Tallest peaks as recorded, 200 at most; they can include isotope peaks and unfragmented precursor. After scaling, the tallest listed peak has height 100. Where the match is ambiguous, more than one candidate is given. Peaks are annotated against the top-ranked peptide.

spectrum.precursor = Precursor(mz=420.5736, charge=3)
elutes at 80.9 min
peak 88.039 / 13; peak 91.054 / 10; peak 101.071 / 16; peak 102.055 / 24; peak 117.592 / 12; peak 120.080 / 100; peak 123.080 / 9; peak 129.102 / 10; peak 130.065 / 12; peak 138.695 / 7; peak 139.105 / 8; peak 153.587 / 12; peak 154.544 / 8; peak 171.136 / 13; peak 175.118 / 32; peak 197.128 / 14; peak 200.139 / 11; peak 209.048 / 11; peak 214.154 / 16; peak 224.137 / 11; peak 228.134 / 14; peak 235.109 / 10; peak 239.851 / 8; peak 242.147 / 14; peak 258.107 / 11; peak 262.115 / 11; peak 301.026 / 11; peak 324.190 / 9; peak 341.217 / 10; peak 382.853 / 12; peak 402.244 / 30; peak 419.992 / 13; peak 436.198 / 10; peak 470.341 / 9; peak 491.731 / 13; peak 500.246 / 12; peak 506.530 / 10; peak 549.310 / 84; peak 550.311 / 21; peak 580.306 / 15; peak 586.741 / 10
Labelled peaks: 101.071 is a1, 102.055 is immonium E, 120.080 is immonium F, 175.118 is y1, 200.139 is int(VQ-CO), 214.154 is a2, 224.137 is b2-H2O, 228.134 is int(VQ), 242.147 is b2, 258.107 is int(QE), 262.115 is int(FN), 324.190 is b3-NH3, 341.217 is b3, 402.244 is y3, 549.310 is y4, 550.311 is y4 isotope, 580.306 is b5-H2O
Match: QLVQELFNLR
Match confidence: 99%
Elemental formula: C57H94N16O16 | Monoisotopic mass: 1258.7034 Da | Share of listed intensity explained: 63% | Bond coverage: 5 of 9 | Protein match: Large ribosomal subunit protein uL29 (rpmC, A0A0K2GAK8) | Position in protein: 22-31 | Protein's organism: Nitrospira moscoviensis | Neutral mass: 1258.699 Da | Order taken from the database: Q1-L2, Q4-L6, N8-L9

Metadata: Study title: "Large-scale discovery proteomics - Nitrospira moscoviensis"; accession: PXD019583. Material from Nitrospira moscoviensis was analysed. Conditions of this sample: run type: fraction series; strain: M-1; genome: NZ_CP011801.1; material: cells; medium: NOB mineral salts medium with nitrite; setting: membrane bioreactor, steady state; extract: soluble protein fraction, high pH reversed-phase fractionated; fraction: high pH fraction 6. The enzyme used for digestion was trypsin. The experiment used Q Exactive as its mass spectrometer.